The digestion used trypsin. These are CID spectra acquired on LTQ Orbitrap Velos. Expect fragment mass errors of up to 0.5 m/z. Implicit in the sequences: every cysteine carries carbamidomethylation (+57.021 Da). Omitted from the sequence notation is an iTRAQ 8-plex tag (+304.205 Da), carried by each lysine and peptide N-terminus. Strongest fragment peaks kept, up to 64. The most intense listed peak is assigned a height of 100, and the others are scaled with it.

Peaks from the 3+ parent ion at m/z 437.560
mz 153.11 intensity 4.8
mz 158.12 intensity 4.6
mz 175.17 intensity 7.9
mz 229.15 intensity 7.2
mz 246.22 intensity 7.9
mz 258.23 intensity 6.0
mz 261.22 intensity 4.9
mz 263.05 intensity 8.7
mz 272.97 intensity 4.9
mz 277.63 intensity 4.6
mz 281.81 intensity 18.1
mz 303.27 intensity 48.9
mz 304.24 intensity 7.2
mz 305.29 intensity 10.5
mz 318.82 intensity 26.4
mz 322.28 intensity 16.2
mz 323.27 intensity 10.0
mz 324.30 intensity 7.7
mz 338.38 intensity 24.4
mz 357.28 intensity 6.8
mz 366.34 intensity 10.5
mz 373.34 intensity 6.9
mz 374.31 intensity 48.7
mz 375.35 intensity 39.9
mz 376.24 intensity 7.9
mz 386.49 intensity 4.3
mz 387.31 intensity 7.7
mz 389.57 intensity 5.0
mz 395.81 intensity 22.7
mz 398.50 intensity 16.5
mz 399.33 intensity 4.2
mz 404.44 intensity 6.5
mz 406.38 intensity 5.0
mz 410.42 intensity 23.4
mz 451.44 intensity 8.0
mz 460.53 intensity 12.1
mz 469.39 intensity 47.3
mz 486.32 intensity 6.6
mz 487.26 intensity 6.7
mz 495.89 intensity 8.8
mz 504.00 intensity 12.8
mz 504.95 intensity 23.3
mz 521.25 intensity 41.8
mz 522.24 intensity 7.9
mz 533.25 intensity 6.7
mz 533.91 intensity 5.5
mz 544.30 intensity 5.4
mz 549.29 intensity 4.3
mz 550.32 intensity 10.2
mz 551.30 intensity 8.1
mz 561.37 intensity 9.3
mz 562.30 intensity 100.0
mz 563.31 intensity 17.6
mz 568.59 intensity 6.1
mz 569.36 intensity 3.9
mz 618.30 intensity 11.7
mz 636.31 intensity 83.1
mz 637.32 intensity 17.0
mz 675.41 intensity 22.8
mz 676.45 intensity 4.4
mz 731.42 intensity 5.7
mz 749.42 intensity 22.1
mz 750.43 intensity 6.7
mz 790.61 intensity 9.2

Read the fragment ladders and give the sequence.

Taking the precursor at m/z 437.560 with its charge of 3+, we get a neutral mass of 1309.658 Da.

Reading from the C-terminal end, the y series starts at water plus a proton (19.018):
y1 175.17: +156.15 = R
y2 246.22: +71.05 = A
y3 303.27: +57.05 = G
y4 374.31: +71.04 = A
y5 521.25: +146.94 = perhaps F, or M(+15.99)
y6 636.31: +115.06 = D
y7 749.42: +113.11 = L/I
Gap between the last y ion and the whole peptide (MH+): 561.25 = a gap that could be A + W, or C(+57.02) + P, or E + Q, or R + T, after taking off the terminal +304.21

b series, read from the N-terminus, starting from a proton (1.007):
b2 562.30: +561.29 = a gap that could be A + W, or C(+57.02) + P, or E + Q, or R + T, after taking off the terminal +304.21
b3 675.41: +113.11 = L/I

Putting the steps together: <gap 561.29>LD<gap 146.94>AGAR. This is not a full sequence. L = Leu or Ile.

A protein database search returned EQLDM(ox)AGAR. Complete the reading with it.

(itraq8)-EQ weighs 561.307, for the gap of 561.29.
M(ox) weighs 147.035, for the gap of 146.94.
Calculated mass 1309.660 Da; observed 1309.658 Da.

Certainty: 99%
Ion assignments: y(1) 175.17, y(2) 246.22, y(3) 303.27, y(4) 374.31, y(5) 521.25, y(5)^2 261.22, y(6) 636.31, y(6)^2 318.82, y(7) 749.42, b(2) 562.30, b(2)^2 281.81, b(3) 675.41, b(3)^2 338.38, b(4)^2 395.81, b(5)^2 469.39, b(6)^2 504.95, b(7)^2 533.25, y(1)-NH3 158.12, y(2)-NH3 229.15, y(6)-H2O 618.30, y(7)-H2O 731.42, y(7)-H2O^2 366.34, b(2)-H2O 544.30, b(6)-H2O^2 495.89, a(1) 406.38, y(5) M+1 522.24, b(2) M+1 563.31, y(6) M+1 637.32, b(3) M+1 676.45, y(7) M+1 750.43